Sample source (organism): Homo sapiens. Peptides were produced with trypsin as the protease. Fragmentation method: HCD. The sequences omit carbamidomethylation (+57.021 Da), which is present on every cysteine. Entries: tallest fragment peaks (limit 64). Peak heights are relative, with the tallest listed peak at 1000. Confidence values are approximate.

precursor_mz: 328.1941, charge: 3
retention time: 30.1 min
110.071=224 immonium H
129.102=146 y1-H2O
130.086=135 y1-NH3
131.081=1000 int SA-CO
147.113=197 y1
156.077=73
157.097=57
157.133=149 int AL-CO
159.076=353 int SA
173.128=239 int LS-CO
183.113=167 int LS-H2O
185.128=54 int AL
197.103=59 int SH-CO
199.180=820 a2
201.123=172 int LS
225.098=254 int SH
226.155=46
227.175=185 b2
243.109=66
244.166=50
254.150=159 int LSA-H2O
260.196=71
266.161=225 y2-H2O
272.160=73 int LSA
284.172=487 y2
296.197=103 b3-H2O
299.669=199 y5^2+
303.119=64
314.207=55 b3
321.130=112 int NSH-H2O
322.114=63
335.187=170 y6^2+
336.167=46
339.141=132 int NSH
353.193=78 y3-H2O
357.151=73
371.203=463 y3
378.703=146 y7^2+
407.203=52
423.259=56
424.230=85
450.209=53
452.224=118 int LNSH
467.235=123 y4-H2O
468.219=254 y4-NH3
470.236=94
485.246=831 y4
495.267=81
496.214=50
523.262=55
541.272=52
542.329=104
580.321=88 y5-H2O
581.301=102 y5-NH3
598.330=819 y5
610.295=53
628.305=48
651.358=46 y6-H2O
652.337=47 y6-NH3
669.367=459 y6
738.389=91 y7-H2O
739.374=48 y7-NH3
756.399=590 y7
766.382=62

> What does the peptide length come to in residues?
It contains 9 residues.

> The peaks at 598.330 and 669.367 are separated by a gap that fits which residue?
The separation is 71.037, consistent with alanine (A) at residue mass 71.037.

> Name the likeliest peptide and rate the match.
1. LLSALNSHK (0.99)

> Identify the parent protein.
PHD finger protein 1 (PHF1, O43189), residues 305 to 313.